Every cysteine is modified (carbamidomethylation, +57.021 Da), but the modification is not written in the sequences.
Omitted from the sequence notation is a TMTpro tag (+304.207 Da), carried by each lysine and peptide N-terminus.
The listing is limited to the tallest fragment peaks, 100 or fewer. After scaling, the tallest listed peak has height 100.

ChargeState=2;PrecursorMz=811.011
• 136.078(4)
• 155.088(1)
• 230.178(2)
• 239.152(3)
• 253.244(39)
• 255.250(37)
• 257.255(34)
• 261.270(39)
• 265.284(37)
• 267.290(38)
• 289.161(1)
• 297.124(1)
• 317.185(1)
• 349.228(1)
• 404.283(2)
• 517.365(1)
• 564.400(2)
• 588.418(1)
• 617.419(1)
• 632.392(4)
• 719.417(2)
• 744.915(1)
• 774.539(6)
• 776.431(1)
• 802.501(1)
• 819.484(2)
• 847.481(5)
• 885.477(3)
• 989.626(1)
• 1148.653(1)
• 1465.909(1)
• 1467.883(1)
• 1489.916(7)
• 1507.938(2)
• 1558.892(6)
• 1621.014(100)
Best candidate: VLDSGAPIKI [0.90]
Modifications: only the fixed ones | Formula: C62[13C]14H131N13[15N]4O20 | Intensity explained: 34% | Cleavages seen: 7 of 9 | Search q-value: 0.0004 | Neutral mass: 1620.007 Da | Termini: one end was not made by the enzyme | Order taken from the database: G5-A6, P7-I8
Ions assigned:
564.400 y2 +KI
774.539 y4 +PI
989.626 y7 +SGA
404.283 b1 +V
517.365 b2 +L
632.392 b3 +D
719.417 b4 +S
847.481 b6 +GA
1489.916 b9 +PIK
819.484 a6
802.501 precursor-17^2+
1621.014 precursor

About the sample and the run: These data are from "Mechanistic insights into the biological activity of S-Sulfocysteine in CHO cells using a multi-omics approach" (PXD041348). Biological source: Cricetulus griseus. Recorded for this sample: run type: fraction series; strain: CHO-K1 GS; material: cells; extract: tryptic peptides, high pH reversed-phase fraction; fraction: fraction 3. Protease for the digest: trypsin. Instrument | timsTOF Pro.